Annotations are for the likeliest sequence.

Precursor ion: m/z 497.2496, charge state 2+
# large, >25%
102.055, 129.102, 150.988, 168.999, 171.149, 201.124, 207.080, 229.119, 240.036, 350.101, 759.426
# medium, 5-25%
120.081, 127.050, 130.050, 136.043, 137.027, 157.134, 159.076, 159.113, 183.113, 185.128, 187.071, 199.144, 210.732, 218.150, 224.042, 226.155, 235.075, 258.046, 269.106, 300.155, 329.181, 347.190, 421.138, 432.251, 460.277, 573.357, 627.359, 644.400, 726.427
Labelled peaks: a2 at 207.080 | y1-H2O at 129.102 | y2-NH3 at 201.124 | imm E at 102.055 | b3 at 350.101 | y7 at 759.426 | b2 at 235.075 | y4 at 460.277 | y2 at 218.150 | y6 at 644.400 | a1 at 136.043 | int. DAI at 300.155 | y3 at 347.190 | y5 at 573.357 | y3-H2O at 329.181 | b4 at 421.138
Best match: M(diox)ADAILEAK
Estimated probability: 90%
Calculated monoisotopic mass: 992.4848 Da | Precursor mass error: -0.2 ppm | Share of listed intensity explained: 52% | Cleavages seen: 6 of 8 | Protein match: Small ribosomal subunit protein uS2 (rpsB, P21464) | Protein positions: 217-225 | Organism: Bacillus subtilis

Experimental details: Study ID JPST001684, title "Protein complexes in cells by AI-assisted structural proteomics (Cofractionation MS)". Sampled organism(s): Bacillus subtilis subsp. subtilis str. 168. Recorded for this sample: strain: 168. The peptides result from digestion with trypsin. Mass spectrometer: Q Exactive.